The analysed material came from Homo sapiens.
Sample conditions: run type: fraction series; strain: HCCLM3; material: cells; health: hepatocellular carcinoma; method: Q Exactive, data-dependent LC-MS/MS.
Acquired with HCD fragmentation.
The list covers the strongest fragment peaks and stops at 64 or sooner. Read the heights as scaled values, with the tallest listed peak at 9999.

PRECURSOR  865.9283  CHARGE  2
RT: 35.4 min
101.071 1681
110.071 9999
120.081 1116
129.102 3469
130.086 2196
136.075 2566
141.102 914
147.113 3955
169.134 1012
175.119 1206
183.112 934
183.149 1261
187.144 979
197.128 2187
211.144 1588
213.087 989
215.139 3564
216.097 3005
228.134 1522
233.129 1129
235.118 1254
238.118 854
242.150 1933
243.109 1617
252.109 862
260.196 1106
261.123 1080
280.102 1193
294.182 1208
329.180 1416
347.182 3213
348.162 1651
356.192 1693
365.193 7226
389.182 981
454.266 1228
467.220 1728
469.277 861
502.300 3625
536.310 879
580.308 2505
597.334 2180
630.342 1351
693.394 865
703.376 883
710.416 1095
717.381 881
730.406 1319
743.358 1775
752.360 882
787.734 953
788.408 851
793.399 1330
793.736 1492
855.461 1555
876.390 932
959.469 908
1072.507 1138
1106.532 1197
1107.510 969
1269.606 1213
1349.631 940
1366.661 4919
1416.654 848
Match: LNHPYFNDLDNQIK, 99%
Theoretical neutral mass: 1729.8424 Da
Precursor error: -0.2 ppm
Species: Homo sapiens
Measured neutral mass: 1729.842 Da
Order not fixed by the main ion series: L1-N2, N7-D8, L9-D10, N11-Q12
Identified fragments: imm(H) (110.071) | b3+ (365.193) | y11+ (1366.661) | y1+ (147.113) | y4+ (502.300) | y1-H2O+ (129.102) | b3-H2O+ (347.182) | imm(Y) (136.075) | y1-NH3+ (130.086) | internal QI (242.150) | y12-H2O++ (743.358) | internal NQI (356.192) | imm(Q) (101.071) | b3-NH3+ (348.162) | internal NQ (243.109) | b2+ (228.134) | y6+ (730.406) | internal HP (235.118) | y10+ (1269.606) | y9+ (1106.532) | internal PY-CO (233.129) | imm(F) (120.081) | y2+ (260.196) | internal PY (261.123) | y11-NH3+ (1349.631) | y8+ (959.469) | y12++ (752.360) | internal NH (252.109)